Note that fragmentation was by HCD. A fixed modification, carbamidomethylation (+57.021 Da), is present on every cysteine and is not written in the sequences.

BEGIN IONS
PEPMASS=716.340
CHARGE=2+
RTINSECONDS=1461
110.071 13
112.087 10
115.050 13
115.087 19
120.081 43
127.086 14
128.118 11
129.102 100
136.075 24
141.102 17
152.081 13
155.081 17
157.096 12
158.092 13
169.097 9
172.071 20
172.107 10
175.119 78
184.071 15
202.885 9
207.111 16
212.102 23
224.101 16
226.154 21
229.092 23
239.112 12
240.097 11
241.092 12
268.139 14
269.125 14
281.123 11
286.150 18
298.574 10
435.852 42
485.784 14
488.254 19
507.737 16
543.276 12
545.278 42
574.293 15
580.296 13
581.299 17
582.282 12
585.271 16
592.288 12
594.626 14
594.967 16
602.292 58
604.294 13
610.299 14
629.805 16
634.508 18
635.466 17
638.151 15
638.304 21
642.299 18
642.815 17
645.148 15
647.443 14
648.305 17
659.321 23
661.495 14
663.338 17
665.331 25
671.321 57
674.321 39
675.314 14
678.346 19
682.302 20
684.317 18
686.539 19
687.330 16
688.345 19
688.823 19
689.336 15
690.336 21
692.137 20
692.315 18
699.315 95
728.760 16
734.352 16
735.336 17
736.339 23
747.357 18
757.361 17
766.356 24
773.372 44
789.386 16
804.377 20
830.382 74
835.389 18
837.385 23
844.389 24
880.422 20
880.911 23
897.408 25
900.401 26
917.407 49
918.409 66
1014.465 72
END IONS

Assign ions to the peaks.
175.119 is y1 +R, 488.254 is y4 +GQQ, 545.278 is y5 +G, 917.407 is y11, 1014.465 is y12 +P, 507.737 is y12++, 638.304 is y15++ +GGF, 602.292 is b6, 659.321 is b7 +G, 773.372 is b9 +GG, 830.382 is b10 +G, 158.092 is y1-NH3, 286.150 is y2-NH3, 900.401 is y11-NH3, 585.271 is b6-NH3, 642.299 is b7-NH3, 699.315 is b8-NH3, 172.071 is internal GGG, 229.092 is internal GGGG, 112.087 is Imm-R-NH3, 120.081 is Imm-F

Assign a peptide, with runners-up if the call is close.
RGGFPSGGGGGGGQQR
Estimated confidence: high
Alternatives: none found

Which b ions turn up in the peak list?
b6, b7, b9 and b10.

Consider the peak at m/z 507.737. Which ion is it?
The peak at m/z 507.737 belongs to y12++, i.e. the last 12 residues (PSGGGGGGGQQR), charge 2+.

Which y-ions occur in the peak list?
y1, y4, y5, y11, y12 and y15.